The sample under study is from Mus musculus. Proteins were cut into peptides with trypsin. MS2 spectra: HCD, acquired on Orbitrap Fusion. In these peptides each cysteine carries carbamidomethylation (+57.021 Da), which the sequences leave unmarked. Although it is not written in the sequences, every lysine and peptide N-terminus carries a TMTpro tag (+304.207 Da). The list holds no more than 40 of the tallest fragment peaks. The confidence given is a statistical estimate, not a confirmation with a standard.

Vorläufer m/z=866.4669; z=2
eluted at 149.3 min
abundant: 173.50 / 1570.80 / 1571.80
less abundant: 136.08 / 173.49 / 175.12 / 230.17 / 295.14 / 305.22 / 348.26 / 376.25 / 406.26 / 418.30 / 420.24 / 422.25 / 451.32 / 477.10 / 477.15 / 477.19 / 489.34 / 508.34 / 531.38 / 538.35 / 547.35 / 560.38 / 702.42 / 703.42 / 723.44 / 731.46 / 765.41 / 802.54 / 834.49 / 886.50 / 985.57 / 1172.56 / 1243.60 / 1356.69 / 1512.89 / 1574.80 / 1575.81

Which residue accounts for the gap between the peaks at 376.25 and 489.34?
The observed gap, 113.09, agrees with the residue mass of leucine or isoleucine (L/I), 113.08.

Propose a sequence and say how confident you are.
AIAYYVSNEELR (prob. 99%)

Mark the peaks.
175.12 y1 | 1172.56 y9 | 1243.60 y10 | 1356.69 y11 | 376.25 b1 | 489.34 b2 | 560.38 b3 | 723.44 b4 | 886.50 b5 | 985.57 b6 | 348.26 a1 | 136.08 Imm-Y | 305.22 intact tag

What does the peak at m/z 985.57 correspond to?
The peak at m/z 985.57 belongs to b6, i.e. the first 6 residues (AIAYYV), charge 1+.

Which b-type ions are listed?
b1, b2, b3, b4, b5 and b6.